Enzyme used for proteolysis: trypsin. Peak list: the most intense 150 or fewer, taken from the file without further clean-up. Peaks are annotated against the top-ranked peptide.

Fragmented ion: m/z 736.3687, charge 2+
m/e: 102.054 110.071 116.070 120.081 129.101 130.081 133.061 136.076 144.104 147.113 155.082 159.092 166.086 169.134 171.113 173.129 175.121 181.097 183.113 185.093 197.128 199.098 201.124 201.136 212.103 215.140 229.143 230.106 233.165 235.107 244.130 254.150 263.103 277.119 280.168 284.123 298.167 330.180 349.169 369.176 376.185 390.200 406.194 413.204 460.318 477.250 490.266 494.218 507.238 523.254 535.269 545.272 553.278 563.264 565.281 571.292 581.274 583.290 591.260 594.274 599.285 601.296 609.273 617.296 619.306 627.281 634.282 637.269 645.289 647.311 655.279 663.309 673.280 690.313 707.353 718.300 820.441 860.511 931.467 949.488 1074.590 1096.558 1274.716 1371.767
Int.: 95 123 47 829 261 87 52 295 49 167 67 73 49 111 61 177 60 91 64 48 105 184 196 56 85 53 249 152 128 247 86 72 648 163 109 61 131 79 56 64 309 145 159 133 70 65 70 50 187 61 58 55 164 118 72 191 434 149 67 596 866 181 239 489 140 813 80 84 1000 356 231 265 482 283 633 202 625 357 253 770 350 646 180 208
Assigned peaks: y1 +K at 147.113 | y3 +SD at 349.169 | y4 +G at 406.194 | y5 +T at 507.238 | y6 +S at 594.274 | y7 +L at 707.353 | y8 +I at 820.441 | y9 +E at 949.488 | y10 +F at 1096.558 | b2 +FD at 263.103 | b3 +L at 376.185 | b4 +F at 523.254 | y1-H2O at 129.101 | y2-H2O at 244.130 | y9-H2O at 931.467 | b5-H2O at 634.282 | a2 at 235.107 | int LFE at 390.200 | imm(E) at 102.054 | imm(F) at 120.081
What it could be:
#1 FDLFEILSTGSDK	secure
Formula: C67H102N14O23
Theoretical neutral mass: 1470.7242 Da
Mass error: -0.9 ppm
Bonds covered: 10 of 12
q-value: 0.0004
Measured neutral mass: 1470.723 Da
Order not shown by the fragments: F1-D2, S11-D12